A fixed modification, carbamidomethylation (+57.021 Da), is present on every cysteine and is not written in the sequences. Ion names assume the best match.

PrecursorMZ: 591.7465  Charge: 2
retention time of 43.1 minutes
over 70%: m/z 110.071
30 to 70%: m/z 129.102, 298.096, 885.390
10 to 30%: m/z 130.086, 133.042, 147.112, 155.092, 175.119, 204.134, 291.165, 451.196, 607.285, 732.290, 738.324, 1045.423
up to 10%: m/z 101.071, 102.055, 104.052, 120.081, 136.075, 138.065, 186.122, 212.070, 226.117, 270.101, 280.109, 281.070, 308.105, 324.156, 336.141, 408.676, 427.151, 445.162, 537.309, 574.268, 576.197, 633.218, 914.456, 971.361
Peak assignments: 147.112 -> y1 +K | 204.134 -> y2 +G | 291.165 -> y3 +S | 451.196 -> y4 +C | 607.285 -> y6 +GV | 738.324 -> y7 +M | 885.390 -> y8 +F | 1045.423 -> y9 +C | 298.096 -> b2 +HC | 445.162 -> b3 +F | 576.197 -> b4 +M | 633.218 -> b5 +G | 732.290 -> b6 +V | 129.102 -> y1-H2O | 130.086 -> y1-NH3 | 186.122 -> y2-H2O | 427.151 -> b3-H2O | 270.101 -> a2 | 280.109 -> int(CF-CO) | 308.105 -> int(CF) | 336.141 -> int(FMG) | 104.052 -> imm(M) | 110.071 -> imm(H) | 120.081 -> imm(F) | 133.042 -> imm(C(cam))
Shortlist:
1) HCFMGVCSGK (0.99)
Mods: only the fixed ones; Chemical formula: C48H75N15O14S3; Theoretical neutral mass: 1181.4780 Da; Intensity explained: 80%; Backbone bonds with an ion: 9 of 9; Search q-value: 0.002; Neutral mass: 1181.478 Da

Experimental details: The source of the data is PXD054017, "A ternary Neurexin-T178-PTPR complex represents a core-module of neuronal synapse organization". The study covers Mus musculus and Rattus norvegicus. The sample: material: brain membrane fraction; treatment: none (input membranes); method: Q Exactive HF-X, HCD top25. Digestion of the proteins employed trypsin. Fragmentation by HCD.